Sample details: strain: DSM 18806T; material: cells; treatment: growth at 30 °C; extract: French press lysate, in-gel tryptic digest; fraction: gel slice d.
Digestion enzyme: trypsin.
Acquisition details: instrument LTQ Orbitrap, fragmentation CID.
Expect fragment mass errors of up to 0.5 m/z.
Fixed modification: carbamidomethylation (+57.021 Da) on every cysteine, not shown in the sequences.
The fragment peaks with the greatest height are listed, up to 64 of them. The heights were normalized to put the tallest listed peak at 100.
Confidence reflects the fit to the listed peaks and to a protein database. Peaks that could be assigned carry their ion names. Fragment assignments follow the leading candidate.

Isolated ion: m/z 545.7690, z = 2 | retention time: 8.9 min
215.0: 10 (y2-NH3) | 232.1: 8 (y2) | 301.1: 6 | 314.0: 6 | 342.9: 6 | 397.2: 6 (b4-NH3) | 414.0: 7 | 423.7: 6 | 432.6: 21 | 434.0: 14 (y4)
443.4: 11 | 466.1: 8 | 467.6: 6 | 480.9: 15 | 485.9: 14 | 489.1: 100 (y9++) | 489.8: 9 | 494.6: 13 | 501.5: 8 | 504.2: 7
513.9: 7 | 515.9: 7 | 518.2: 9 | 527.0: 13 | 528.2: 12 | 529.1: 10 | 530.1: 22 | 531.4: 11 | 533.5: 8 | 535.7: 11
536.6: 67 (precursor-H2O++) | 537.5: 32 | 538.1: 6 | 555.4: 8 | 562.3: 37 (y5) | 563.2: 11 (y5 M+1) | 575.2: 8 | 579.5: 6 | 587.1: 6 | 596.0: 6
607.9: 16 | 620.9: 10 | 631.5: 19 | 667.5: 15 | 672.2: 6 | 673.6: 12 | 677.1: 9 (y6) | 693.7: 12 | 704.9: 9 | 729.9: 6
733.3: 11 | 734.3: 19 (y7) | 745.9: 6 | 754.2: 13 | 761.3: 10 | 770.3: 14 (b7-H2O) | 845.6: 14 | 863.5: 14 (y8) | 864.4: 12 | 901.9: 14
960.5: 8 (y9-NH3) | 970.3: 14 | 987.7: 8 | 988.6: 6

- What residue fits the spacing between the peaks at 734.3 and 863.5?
  The residue matching the gap of 129.2 is glutamate (E), residue mass 129.0.

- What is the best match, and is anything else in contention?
  1. INEGDKMAGR: 99%

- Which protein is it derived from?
  DNA-directed RNA polymerase subunit beta (rpoB, A0A2T5IJE2), residues 915 to 924.

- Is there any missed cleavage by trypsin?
  It contains 1, located after K6.

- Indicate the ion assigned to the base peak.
  m/z 489.1 is labelled y9++, which refers to the last 9 residues (NEGDKMAGR), charge 2+.